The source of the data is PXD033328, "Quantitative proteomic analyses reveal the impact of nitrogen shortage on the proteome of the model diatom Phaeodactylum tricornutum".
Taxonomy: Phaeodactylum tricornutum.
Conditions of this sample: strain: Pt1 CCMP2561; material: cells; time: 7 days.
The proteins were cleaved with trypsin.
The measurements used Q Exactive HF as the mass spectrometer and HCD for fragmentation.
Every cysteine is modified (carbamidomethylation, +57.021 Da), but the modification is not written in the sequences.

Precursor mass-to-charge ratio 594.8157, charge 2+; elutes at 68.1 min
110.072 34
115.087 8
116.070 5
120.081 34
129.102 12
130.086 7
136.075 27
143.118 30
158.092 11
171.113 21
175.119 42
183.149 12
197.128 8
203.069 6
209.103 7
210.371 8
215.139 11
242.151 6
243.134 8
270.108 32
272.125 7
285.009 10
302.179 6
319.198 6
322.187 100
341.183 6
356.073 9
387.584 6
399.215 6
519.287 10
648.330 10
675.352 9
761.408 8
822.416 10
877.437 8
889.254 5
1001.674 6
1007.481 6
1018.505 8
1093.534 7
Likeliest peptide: GIAADLESLSGR 0.99
Molecular formula: C49H85N15O19; Mass error: +1.9 ppm; Share of listed intensity explained: 25%; Backbone bonds with an ion: 6 of 11; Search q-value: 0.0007; Protein match: PDZ domain-containing protein (PTTT1_LOCUS9813, A0A8J9X1N9); Protein positions: 576-587; Taxon: Phaeodactylum tricornutum; Precursor neutral mass: 1187.617 Da; Order not shown by the fragments: G1-I2, A4-D5, S8-G11
Marked peaks:
- y1, 175.119
- a2, 143.118
- b2, 171.113
- y1-NH3, 158.092
- y6, 648.330
- y5, 519.287
- y10, 1018.505
- y7, 761.408
- b3, 242.151